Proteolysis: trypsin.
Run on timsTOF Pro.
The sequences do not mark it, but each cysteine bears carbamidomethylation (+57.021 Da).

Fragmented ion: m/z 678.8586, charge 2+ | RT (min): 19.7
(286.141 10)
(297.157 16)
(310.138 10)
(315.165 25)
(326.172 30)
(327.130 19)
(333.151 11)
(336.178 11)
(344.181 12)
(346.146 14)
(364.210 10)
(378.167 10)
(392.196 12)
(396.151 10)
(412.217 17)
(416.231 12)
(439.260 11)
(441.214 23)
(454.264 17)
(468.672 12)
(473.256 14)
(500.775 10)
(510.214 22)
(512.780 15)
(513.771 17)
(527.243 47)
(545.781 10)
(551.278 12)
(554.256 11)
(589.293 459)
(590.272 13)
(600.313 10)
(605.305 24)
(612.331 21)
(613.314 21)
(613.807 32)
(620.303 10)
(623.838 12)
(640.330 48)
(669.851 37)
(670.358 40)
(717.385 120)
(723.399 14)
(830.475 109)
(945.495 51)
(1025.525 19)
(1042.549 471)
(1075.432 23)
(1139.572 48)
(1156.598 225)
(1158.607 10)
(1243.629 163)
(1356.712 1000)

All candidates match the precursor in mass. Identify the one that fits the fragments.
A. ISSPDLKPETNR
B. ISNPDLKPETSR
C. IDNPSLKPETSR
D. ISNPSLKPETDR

It is B, ISNPDLKPETSR.

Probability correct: 99%
Labelled peaks:
- y5, 589.293
- y6, 717.385
- y7, 830.475
- y8, 945.495
- y8^2, 473.256
- y9, 1042.549
- y10, 1156.598
- y11, 1243.629
- b3, 315.165
- b4, 412.217
- b5, 527.243
- b6, 640.330
- y9-17, 1025.525
- y9-18^2, 512.780
- y10-17, 1139.572
- y11-18^2, 613.314
- y11-17^2, 613.807
- b3-18, 297.157
- b5-17, 510.214
- a6, 612.331
- p-18^2, 669.851
- p, 1356.712
- internal PDL, 326.172
- internal NPD, 327.130
- internal PDLK, 454.264
- p-18^2 isotope, 670.358